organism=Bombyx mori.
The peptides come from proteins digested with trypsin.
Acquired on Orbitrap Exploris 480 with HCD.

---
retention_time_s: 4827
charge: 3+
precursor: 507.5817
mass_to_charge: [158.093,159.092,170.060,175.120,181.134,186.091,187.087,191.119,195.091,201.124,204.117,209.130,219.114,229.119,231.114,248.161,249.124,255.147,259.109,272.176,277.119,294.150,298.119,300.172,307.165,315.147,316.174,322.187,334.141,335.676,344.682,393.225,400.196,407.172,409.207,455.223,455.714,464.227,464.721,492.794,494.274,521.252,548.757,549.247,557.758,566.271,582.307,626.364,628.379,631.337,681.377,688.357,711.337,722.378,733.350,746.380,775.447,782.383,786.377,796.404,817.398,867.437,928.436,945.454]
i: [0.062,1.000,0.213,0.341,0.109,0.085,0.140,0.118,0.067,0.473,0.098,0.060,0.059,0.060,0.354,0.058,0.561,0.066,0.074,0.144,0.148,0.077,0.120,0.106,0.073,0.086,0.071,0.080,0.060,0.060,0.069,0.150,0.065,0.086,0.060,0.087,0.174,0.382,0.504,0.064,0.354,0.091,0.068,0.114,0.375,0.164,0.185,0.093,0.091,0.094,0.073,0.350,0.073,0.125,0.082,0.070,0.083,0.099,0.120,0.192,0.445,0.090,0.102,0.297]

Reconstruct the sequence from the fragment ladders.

The precursor at m/z 507.5817 with charge 3+ has a neutral mass of 1519.723 Da.

The y series goes from the C-terminus, and its starting value is water plus a proton (19.018):
y1 175.120: +156.102 = R
y2 322.187: +147.067 = F
y3 393.225: +71.038 = A
y4 494.274: +101.049 = T
y5 631.337: +137.063 = H
y6 688.357: +57.020 = G
y7 817.398: +129.041 = E
y8 945.454: +128.056 = Q
Going from the last y ion to the whole peptide (MH+): 575.28 = an unread stretch

That gives [575.28]QEGHTAFR; these steps do not settle the rest.

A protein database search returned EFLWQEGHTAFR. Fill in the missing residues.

575.28 Da is EFLW, whose residues add up to 575.274.
Whole peptide: calculated 1519.721 Da, measured 1519.723.

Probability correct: 0.99
Marked peaks: y1-NH3 (158.093), immonium W (159.092), y1 (175.120), int. AF-CO (191.119), int. AF (219.114), a2 (249.124), b2-H2O (259.109), int. LW-CO (272.176), b2 (277.119), int. LW (300.172), y5-H2O²⁺ (307.165), int. WQ (315.147), y5²⁺ (316.174), y2 (322.187), y6-H2O²⁺ (335.676), y6²⁺ (344.682), y3 (393.225), y7-H2O²⁺ (400.196), y7²⁺ (409.207), y8-H2O²⁺ (464.227), y8-NH3²⁺ (464.721), y4 (494.274), y9-NH3²⁺ (557.758), y9²⁺ (566.271), y5 (631.337), y6 (688.357), y7 (817.398), y8-NH3 (928.436), y8 (945.454)